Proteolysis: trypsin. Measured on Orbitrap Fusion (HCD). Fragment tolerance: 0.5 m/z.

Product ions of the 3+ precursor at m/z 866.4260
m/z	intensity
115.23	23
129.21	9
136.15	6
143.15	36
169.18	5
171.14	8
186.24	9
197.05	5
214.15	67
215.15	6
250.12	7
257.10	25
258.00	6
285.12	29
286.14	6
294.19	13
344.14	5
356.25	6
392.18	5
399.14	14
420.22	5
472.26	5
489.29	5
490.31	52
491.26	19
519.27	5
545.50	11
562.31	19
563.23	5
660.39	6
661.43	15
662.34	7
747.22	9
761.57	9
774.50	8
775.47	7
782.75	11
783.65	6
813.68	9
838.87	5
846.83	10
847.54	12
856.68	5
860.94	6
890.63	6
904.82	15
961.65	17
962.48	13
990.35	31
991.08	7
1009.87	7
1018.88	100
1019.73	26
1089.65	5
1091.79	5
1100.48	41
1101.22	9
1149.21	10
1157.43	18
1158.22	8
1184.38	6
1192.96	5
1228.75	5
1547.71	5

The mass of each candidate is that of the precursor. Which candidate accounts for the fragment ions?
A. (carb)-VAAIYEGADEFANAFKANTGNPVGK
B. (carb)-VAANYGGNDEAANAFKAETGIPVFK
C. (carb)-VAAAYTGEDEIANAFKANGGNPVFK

B ((carb)-VAANYGGNDEAANAFKAETGIPVFK). Matched fragment ions of the b and y series: 11 for A, 23 for B and 15 for C.

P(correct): 0.85
Ion assignments:
| m/z | ion |
|---|---|
| 1018.88 | y20++ |
| 214.15 | b2 |
| 490.31 | y4 |
| 1100.48 | y21++ |
| 143.15 | b1 |
| 990.35 | y19++ |
| 285.12 | b3 |
| 257.10 | a3 |
| 115.23 | a1 |
| 562.31 | b5 |
| 491.26 | y4 iso1 |
| 1157.43 | y22++ |
| 961.65 | y9 or y18++ |
| 904.82 | y17++ |
| 399.14 | b4 |
| 294.19 | y2 |
| 545.50 | y10++ |
| 782.75 | y15++ |
| 846.83 | y16++ |
| 747.22 | y14++ |
| 186.24 | a2 |
| 761.57 | y7 |
| 129.21 | y1-H2O |
| 660.39 | y6 |
| 136.15 | Imm-Y |
| 890.63 | y8 |
| 563.23 | b5 iso1 |
| 472.26 | y4-H2O |
| 1089.65 | y10 |